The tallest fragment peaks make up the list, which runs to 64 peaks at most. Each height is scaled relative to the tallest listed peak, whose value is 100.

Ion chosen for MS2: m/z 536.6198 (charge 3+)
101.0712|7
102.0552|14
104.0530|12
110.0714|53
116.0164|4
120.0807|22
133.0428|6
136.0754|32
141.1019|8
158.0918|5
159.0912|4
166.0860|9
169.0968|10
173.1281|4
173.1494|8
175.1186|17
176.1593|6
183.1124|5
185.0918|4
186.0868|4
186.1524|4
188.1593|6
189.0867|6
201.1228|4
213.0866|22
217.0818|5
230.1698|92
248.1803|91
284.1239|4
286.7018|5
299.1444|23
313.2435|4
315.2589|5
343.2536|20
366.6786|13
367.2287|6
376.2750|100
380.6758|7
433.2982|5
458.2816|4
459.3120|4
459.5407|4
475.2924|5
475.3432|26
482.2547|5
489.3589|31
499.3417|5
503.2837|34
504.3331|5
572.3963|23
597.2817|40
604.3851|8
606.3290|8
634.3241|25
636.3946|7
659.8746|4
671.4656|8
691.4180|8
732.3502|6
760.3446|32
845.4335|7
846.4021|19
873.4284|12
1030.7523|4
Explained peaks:
ion	m/z
imm E	102.0552
imm M	104.0530
imm C(cam)	133.0428
intact tag	230.1698
internal-PDA	284.1239
a_1	315.2589
b_1	343.2536
y_1	376.2750
a_2	475.2924
y_2	475.3432
b_2	503.2837
y_3	604.3851
a_3	606.3290
b_3	634.3241
y_4	691.4180
b_5	846.4021
Proposed sequence: (+229.16)-LC(+57.02)MPDASEVK(+229.16) [near certain]
Modifications: a TMT 6/10/11-plex tag on the N-terminus, carbamidomethylation on C2 and a TMT 6/10/11-plex tag on K10; Chemical formula: C63[13C]8H120N14[15N]2O21S2; Calculated monoisotopic mass: 1606.8464 Da; Explained intensity: 39%; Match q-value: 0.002; Precursor neutral mass: 1606.838 Da
Apparently also in the isolation window: (+229.16)-HDDYLVM(+15.99)LK(+229.16) (3+), giving b_2 482.2547, y_2 489.3589, b_3 597.2817, y_3 636.3946, b_4 760.3446, b_5 873.4284

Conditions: Organism of origin: Mus musculus. Experimental condition: material: primary lung fibroblasts; tmt channels: control, hypoosmotic, hyperosmotic, low temperature, high temperature (duplicates) mixed in one run. The protein sample was treated with trypsin for digestion. Data were collected with HCD fragmentation on Q Exactive.